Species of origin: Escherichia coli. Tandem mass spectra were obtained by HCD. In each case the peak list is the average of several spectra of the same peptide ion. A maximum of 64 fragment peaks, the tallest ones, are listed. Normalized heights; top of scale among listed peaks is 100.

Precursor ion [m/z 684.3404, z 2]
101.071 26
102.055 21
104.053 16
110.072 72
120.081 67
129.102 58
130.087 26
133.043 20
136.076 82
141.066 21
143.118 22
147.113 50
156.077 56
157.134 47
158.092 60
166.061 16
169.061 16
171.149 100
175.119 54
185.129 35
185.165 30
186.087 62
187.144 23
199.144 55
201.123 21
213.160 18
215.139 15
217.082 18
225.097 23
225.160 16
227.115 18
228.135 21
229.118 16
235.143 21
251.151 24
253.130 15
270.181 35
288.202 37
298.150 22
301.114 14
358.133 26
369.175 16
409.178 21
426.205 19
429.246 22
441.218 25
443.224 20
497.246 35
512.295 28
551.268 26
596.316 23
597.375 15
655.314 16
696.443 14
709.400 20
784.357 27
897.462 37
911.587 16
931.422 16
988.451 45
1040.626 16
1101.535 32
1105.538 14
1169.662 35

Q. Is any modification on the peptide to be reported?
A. No, nothing to report.

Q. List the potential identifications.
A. NADGLGMLVAQAAH, 0.99

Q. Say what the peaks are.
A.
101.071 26 imm(Q)
102.055 21 ?
104.053 16 imm(M)
110.072 72 imm(H)
120.081 67 ?
129.102 58 ?
130.087 26 ?
133.043 20 ?
136.076 82 ?
141.066 21 ?
143.118 22 ?
147.113 50 ?
156.077 56 y1
157.134 47 ?
158.092 60 a2
166.061 16 ?
169.061 16 b2-NH3
171.149 100 ?
175.119 54 ?
185.129 35 ?
185.165 30 ?
186.087 62 b2
187.144 23 ?
199.144 55 ?
201.123 21 ?
213.160 18 ?
215.139 15 ?
217.082 18 ?
225.097 23 ?
225.160 16 ?
227.115 18 y2
228.135 21 int(GLG)
229.118 16 ?
235.143 21 ?
251.151 24 ?
253.130 15 ?
270.181 35 ?
288.202 37 ?
298.150 22 y3
301.114 14 b3
358.133 26 b4
369.175 16 ?
409.178 21 y4-NH3
426.205 19 y4
429.246 22 ?
441.218 25 ?
443.224 20 ?
497.246 35 y5
512.295 28 ?
551.268 26 ?
596.316 23 y6
597.375 15 ?
655.314 16 ?
696.443 14 ?
709.400 20 y7
784.357 27 ?
897.462 37 y9
911.587 16 ?
931.422 16 ?
988.451 45 ?
1040.626 16 ?
1101.535 32 ?
1105.538 14 ?
1169.662 35 ?

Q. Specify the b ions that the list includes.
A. b2, b3 and b4.